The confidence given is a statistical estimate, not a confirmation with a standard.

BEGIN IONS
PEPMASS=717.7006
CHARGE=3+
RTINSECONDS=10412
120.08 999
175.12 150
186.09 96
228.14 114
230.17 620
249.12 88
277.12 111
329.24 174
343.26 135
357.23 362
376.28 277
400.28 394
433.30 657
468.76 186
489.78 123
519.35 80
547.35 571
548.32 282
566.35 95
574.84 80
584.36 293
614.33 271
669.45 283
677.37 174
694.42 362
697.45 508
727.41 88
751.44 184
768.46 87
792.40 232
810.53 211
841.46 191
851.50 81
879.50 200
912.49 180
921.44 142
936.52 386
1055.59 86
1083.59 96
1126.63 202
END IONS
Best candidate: (tmt)-VAFFGQGFFEDEDGK(tmt)
ID confidence: 0.99
Close rivals: n/a
Calculated monoisotopic mass: 2150.0726 Da
Matched intensity: 64%
Protein: Isoform 4 of Dedicator of cytokinesis protein 9 (DOCK9, Q9BZ29-4)
Residues: 1785-1799
Species: Homo sapiens
Neutral mass: 2150.080 Da
Assignments: 120.08: F immonium; 186.09: internal GQ; 230.17: whole tag; 249.12: internal FE-CO; 277.12: internal FE; 329.24: b1; 376.28: y1; 400.28: b2; 433.30: y2; 519.35: a3; 547.35: b3; 548.32: y3; 677.37: y4; 694.42: b4; 751.44: b5; 792.40: y5; 851.50: a6; 879.50: b6; 921.44: y6; 936.52: b7; 1055.59: a8; 1083.59: b8

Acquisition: The specimen is from Homo sapiens. The sample: material: lung tissue; clinical group: never-smoker lung adenocarcinoma without EGFR or ALK alteration; extract: tryptic peptides, high-pH reversed-phase fraction, global proteome; fraction: 10. Digestion: trypsin. The instrument was Q Exactive, and the fragmentation method was HCD.